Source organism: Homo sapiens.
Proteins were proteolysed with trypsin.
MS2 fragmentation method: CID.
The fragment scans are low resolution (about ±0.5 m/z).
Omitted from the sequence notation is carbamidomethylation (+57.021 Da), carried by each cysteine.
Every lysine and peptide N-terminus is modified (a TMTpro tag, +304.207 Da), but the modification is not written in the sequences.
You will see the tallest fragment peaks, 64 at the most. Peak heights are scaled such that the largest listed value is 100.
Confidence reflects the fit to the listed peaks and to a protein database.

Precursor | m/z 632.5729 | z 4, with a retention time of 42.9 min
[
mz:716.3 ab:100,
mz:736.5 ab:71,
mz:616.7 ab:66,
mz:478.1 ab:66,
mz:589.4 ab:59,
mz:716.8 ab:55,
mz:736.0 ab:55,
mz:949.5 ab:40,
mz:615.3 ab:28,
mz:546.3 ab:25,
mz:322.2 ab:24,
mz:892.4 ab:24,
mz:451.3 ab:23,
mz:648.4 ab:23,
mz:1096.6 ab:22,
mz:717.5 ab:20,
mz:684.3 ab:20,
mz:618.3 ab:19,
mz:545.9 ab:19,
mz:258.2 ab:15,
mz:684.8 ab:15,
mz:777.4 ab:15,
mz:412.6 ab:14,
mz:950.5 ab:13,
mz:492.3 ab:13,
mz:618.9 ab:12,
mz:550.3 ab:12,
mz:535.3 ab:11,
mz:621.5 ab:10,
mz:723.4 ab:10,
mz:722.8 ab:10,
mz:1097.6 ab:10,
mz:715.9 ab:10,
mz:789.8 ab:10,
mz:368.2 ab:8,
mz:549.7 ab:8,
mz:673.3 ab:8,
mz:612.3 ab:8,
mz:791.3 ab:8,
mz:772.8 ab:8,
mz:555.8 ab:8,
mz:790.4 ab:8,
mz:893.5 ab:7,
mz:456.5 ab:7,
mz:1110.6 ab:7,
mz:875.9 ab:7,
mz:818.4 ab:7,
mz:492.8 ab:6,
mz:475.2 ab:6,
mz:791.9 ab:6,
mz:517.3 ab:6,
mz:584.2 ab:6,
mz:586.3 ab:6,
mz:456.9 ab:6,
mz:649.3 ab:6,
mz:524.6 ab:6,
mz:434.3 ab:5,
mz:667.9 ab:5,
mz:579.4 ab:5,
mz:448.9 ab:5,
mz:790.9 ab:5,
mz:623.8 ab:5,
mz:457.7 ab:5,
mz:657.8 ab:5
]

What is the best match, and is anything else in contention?
ETLEDGFPVHDGKGDM(ox)R
Match confidence: very high, 99%

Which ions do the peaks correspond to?
y2+ (322.2), y6++ (492.3), y8++ (618.3), y8+++ (412.6), y9++ (667.9), y10++ (716.3), y10+++ (478.1), y11++ (789.8), y12++ (818.4), y12+++ (546.3), y13++ (875.9), b1+ (434.3), b2+ (535.3), b3+ (648.4), b4+ (777.4), b5+ (892.4), b6+ (949.5), b7+ (1096.6), b10++ (715.9), b11++ (772.8), b15+++ (736.5), b2-H2O+ (517.3), b3+ M+1 (649.3), b5+ M+1 (893.5), b6+ M+1 (950.5), b7+ M+1 (1097.6)

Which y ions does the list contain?
y2, y6, y8, y9, y10, y11, y12 and y13.